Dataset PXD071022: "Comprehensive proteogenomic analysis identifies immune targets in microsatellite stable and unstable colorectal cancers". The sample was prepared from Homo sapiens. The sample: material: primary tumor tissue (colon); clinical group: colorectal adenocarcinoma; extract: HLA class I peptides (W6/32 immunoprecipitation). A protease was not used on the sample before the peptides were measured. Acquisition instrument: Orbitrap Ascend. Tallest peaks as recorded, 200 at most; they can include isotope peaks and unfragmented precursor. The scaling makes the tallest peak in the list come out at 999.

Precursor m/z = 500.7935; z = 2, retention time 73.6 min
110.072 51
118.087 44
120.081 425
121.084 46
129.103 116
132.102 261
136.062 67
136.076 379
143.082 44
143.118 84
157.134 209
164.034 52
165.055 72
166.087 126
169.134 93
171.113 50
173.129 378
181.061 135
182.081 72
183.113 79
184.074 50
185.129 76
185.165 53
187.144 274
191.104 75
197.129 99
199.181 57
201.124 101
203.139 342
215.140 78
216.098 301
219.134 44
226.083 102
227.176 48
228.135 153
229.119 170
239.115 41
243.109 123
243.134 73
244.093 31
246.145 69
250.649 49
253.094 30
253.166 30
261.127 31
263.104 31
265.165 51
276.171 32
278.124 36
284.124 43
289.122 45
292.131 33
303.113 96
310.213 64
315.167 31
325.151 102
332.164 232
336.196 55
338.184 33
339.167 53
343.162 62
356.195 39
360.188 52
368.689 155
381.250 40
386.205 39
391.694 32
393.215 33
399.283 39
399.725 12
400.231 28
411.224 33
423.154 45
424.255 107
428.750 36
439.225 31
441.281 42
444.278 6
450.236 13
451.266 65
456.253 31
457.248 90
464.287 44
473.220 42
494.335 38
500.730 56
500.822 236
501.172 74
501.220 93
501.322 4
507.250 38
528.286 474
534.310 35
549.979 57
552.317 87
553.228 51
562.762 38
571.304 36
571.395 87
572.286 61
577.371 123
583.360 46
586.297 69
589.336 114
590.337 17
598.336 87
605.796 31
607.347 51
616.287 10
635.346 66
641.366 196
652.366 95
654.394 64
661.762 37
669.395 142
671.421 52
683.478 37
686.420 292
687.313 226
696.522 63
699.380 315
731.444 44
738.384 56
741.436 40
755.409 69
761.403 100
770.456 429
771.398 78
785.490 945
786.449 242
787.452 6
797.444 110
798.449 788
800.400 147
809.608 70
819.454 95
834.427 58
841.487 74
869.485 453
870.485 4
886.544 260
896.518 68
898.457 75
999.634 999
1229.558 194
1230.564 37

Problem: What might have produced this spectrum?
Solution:
1. SQVDRLVAL, 0.99

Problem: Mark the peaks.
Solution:
132.102 y1
203.139 y2
571.395 y5
686.420 y6
785.490 y7
216.098 b2
315.167 b3
586.297 b5
699.380 b6
798.449 b7
399.725 b7^2
869.485 b8
185.129 y2-18
669.395 y6-17
896.518 y8-17
770.456 a7
841.487 a8
343.162 internal-QVD
870.485 b8 isotope

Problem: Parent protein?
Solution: Isochorismatase domain-containing protein 2 (ISOC2, Q96AB3), residues 140 to 148.

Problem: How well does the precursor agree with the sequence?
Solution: With a calculated m/z of 500.7929, the error comes to +1.2 ppm.